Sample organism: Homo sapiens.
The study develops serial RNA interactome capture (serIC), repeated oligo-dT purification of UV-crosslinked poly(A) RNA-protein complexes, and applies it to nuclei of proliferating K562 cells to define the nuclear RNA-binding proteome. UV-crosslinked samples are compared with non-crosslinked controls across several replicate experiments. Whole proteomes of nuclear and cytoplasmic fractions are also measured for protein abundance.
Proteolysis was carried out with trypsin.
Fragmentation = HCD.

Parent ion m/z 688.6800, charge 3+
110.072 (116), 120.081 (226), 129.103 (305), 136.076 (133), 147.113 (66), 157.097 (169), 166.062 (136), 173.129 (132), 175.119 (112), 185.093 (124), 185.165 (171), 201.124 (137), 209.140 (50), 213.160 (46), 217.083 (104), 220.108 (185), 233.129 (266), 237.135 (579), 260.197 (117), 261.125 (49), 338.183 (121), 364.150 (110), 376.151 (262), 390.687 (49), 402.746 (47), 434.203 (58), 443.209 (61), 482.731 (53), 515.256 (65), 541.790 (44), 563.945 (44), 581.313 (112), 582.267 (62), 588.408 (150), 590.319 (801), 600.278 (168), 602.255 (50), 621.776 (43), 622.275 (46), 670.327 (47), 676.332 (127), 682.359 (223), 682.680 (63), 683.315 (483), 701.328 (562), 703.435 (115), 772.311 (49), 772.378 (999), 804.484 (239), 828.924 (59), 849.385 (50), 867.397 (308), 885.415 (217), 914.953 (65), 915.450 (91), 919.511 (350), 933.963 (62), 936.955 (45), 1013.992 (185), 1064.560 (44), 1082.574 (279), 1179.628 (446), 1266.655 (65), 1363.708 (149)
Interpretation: VHTDFTPSPYDTDSLKIK (highly likely, 90%) / VHTDFTPSPYDTDSLKLK (less likely, 10%)
Formula: C93H142N22O31 | Monoisotopic mass: 2063.0211 Da | Error: -1.4 ppm | Matched intensity: 76%
What each peak is, taking the likeliest candidate: y1 at 147.11; y2 at 260.20; y5 at 588.41; y6 at 703.44; y7 at 804.48; y7^2 at 402.75; y8 at 919.51; y9 at 1082.57; y9^2 at 541.79; y10 at 1179.63; y10^2 at 590.32; y11 at 1266.66; y12 at 1363.71; y12^2 at 682.36; b2 at 237.14; b3 at 338.18; b5 at 600.28; b6 at 701.33; b8 at 885.42; b8^2 at 443.21; y1-H2O at 129.10; y9-H2O at 1064.56; y10-H2O^2 at 581.31; b5-H2O at 582.27; b6-H2O at 683.32; b7-H2O^2 at 390.69; b8-H2O at 867.40; b8-H2O^2 at 434.20; b9-H2O^2 at 482.73; b11-H2O^2 at 621.78; a2 at 209.14; p-H2O^3 at 682.68; PS-CO internal at 157.10; SL-CO internal at 173.13; PS internal at 185.09; SL internal at 201.12; TD internal at 217.08; PY-CO internal at 233.13; PY internal at 261.13; TDF internal at 364.15; PYD internal at 376.15; immonium H at 110.07; immonium F at 120.08; immonium Y at 136.08; b11-H2O^2 isotope at 622.28